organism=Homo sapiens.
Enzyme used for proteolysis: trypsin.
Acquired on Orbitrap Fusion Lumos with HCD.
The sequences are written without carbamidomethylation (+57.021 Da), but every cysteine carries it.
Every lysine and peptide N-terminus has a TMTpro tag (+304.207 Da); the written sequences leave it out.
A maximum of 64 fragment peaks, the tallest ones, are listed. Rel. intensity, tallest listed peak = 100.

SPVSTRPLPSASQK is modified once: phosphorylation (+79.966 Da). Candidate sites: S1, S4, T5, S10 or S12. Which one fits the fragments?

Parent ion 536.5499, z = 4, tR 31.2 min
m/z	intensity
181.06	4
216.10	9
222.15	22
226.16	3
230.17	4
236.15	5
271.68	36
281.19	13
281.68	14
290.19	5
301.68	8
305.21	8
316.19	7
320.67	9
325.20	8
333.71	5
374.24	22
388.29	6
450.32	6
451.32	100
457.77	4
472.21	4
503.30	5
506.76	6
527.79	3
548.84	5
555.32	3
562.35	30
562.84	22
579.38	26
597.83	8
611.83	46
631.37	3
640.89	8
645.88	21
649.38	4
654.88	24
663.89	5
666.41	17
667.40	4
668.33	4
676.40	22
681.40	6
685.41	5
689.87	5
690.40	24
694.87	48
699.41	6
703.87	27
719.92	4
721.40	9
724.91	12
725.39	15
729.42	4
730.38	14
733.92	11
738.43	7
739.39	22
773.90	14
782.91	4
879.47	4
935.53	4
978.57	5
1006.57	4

S[Phospho]PVSTRPLPSASQK, with S1 as the site. Supporting ion data: b1 at 472.21, b3 at 668.33 and y11(2+) at 738.43. Fit: S1, not S4. Putting the modification on S1 matches b1 at 472.21, b3 at 668.33 and y11(2+) at 738.43; putting it on T5 does not. S1 accounts for b6(2+) at 506.76, b8(2+) at 611.83 and y11(2+) at 738.43, which S10 cannot do.

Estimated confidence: very high, 99%
Assigned peaks: y1 at 451.32 | b10-18(2+) at 694.87 | b8(2+) at 611.83 | y2-17 at 562.35 | b10(2+) at 703.87 | y2 at 579.38 | b11-98(2+) at 690.40 | b10-98(2+) at 654.88 | b11(2+) at 739.39 | b8-98(2+) at 562.84 | y3 at 666.41 | b12-18(2+) at 773.90 | b11-18(2+) at 730.38 | y2-17(2+) at 281.68 | b12-98(2+) at 733.92 | internal SQ at 216.10 | tag ion at 305.21 | y3-17(2+) at 325.20 | y11(2+) at 738.43 | b6(2+) at 506.76 | y2(2+) at 290.19 | y3(2+) at 333.71 | y3-17 at 649.38 | b12(2+) at 782.91 | b3 at 668.33 | y11-18(2+) at 729.42 | b1 at 472.21 | b6-98(2+) at 457.77 | y1(2+) at 226.16